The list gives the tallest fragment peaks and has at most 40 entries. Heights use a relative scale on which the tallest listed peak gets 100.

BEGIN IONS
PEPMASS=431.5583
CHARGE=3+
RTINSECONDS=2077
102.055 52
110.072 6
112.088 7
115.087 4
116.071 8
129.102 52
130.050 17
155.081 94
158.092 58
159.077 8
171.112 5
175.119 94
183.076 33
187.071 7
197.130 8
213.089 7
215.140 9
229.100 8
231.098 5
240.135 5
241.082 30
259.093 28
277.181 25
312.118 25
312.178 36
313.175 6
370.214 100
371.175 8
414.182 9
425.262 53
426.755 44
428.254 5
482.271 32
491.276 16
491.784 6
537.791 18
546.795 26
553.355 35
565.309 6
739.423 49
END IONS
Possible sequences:
  (-17.03)-QAEEIGEKLHR	99%
Monoisotopic mass: 1291.6521 Da; Bonds covered: 8 of 10; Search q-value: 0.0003; Species: Homo sapiens; Residues whose order the peaks leave open: Q1-A2, G6-E7
Ions assigned: 175.119 [y1]; 312.178 [y2]; 425.262 [y3]; 553.355 [y4]; 277.181 [y4^2]; 739.423 [y6]; 370.214 [y6^2]; 426.755 [y7^2]; 491.276 [y8^2]; 183.076 [b2]; 312.118 [b3]; 158.092 [y1-NH3]; 482.271 [y8-H2O^2]; 546.795 [y9-H2O^2]; 155.081 [a2]; 159.077 [GE-CO internal]; 171.112 [IG internal]; 187.071 [GE internal]; 231.098 [EE-CO internal]; 241.082 [EE-H2O internal]; 259.093 [EE internal]; 102.055 [imm. E]; 110.072 [imm. H]; 112.088 [imm. R-NH3]

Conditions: Biological source: Homo sapiens. Sample details: run type: fraction series; material: kidney cortex biopsy, pooled; fraction: gel slice 03. The enzyme used for digestion was trypsin. MS used: Q Exactive HF.